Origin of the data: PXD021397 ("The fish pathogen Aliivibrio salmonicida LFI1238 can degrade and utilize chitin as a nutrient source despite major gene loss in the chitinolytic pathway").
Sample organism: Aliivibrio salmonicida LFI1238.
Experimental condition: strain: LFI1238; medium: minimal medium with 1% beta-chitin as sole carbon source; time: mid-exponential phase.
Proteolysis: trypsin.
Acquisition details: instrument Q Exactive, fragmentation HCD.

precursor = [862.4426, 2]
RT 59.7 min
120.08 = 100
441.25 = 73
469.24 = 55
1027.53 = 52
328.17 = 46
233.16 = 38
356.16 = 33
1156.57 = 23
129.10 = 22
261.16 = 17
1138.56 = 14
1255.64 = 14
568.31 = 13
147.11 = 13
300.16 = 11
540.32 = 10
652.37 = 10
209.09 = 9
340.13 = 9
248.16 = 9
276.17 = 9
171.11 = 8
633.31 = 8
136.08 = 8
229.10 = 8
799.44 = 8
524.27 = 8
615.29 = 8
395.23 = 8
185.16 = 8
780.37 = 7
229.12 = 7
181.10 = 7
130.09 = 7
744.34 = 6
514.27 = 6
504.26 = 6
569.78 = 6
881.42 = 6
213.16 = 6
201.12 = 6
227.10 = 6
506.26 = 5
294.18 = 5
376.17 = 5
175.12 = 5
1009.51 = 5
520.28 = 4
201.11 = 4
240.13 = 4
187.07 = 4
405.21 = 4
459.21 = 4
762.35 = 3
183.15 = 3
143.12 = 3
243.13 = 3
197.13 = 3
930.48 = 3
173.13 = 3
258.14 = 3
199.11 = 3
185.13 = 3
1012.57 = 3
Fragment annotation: 147.11 -> y1, 248.16 -> y2, 395.23 -> y3, 524.27 -> y4, 652.37 -> y5, 799.44 -> y6, 930.48 -> y7, 1027.53 -> y8, 514.27 -> y8^2, 1156.57 -> y9, 1255.64 -> y10, 209.09 -> b2, 356.16 -> b3, 469.24 -> b4, 568.31 -> b5, 129.10 -> y1-H2O, 130.09 -> y1-NH3, 506.26 -> y4-H2O, 1009.51 -> y8-H2O, 1138.56 -> y9-H2O, 569.78 -> y9-H2O^2, 181.10 -> a2, 328.17 -> a3, 441.25 -> a4, 540.32 -> a5, 185.16 -> int(LV-CO), 199.11 -> int(EP-CO), 201.11 -> int(PM-CO), 201.12 -> int(VE-CO), 213.16 -> int(LV), 227.10 -> int(EP), 229.10 -> int(PM), 229.12 -> int(VE), 233.16 -> int(FL-CO), 240.13 -> int(KE-H2O), 258.14 -> int(KE), 261.16 -> int(FL), 276.17 -> int(FK), 376.17 -> int(PMF), 405.21 -> int(FKE), 504.26 -> int(PMFK), 633.31 -> int(PMFKE), 780.37 -> int(PMFKEF), 120.08 -> imm. F
Interpretation: (pyro)-QPFLVEPMFKEFTK, probability 0.99
Modifications: cyclisation to pyroglutamate on the N-terminus
Calculated monoisotopic mass: 1722.8691 Da
Explained intensity: 87%
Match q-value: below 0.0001
Organism: Aliivibrio salmonicida
Neutral mass: 1722.871 Da
Order taken from the database: Q1-P2